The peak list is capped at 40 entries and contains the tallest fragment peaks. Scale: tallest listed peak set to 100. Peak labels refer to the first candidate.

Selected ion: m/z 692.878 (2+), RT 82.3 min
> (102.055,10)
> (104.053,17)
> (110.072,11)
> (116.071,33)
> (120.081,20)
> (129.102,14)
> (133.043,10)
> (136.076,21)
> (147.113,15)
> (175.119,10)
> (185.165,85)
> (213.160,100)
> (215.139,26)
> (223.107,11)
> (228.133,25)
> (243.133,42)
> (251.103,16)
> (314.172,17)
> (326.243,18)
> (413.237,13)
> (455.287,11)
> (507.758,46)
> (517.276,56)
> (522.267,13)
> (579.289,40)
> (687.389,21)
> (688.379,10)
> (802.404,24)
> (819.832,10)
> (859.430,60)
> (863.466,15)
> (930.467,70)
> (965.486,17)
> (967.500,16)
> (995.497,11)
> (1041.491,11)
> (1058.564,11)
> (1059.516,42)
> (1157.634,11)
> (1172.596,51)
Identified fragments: [(102.055, "immonium E"), (129.102, "y1-18"), (147.113, "y1"), (185.165, "a2"), (213.160, "b2"), (215.139, "internal LE-28"), (243.133, "internal LE"), (314.172, "internal LEA"), (326.243, "b3"), (413.237, "internal VLEA"), (455.287, "b4"), (517.276, "y4"), (802.404, "y7"), (859.430, "y8"), (930.467, "y9"), (1041.491, "y10-18"), (1059.516, "y10"), (1172.596, "y11")]
Plausible peptides:
1. IVLEAGN(deam)GLPSWK - 99%
Mods: deamidation on N7
Molecular formula: C64H101N15O19
Monoisotopic mass: 1383.7398 Da
Source protein: Zinc finger protein 827 (ZNF827, Q17R98)
Position in protein: 799-811

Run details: The sample material stems from Homo sapiens. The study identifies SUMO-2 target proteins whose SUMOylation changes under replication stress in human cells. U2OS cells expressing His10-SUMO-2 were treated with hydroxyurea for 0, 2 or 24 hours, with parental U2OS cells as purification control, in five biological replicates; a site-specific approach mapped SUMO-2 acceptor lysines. Peptides were generated by digestion with trypsin. The fragmentation method was HCD.